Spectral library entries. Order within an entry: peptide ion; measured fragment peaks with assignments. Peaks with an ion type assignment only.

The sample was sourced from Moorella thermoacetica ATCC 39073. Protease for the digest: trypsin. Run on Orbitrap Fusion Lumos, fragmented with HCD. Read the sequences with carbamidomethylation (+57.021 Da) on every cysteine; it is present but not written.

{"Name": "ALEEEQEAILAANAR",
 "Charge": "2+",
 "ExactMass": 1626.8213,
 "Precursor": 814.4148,
 "mz": [615.359,799.480,928.523,502.274,1056.581,728.443,157.134,1185.625,185.129,431.237,1315.681,1314.671,241.082,175.119,259.092,314.171,296.160,258.108,360.200,1039.558,370.125,443.214,1443.711,388.135,329.146,240.098],
 "height": [100,91,70,68,62,60,58,42,42,38,38,30,25,24,23,21,20,18,17,16,14,13,12,11,11,10],
 "ion": ["y_6","y_8","y_9","y_5","y_10","y_7","a_2","y_11","b_2","y_4","y_12 iso1","y_12","internal EE-H2O","y_1","internal EE","b_3","b_3-H2O","internal EQ","y_3","y_10-NH3","internal EEE-H2O","b_4","y_13","internal EEE","internal QEA","internal EQ-H2O"]}
ID confidence: good, 90%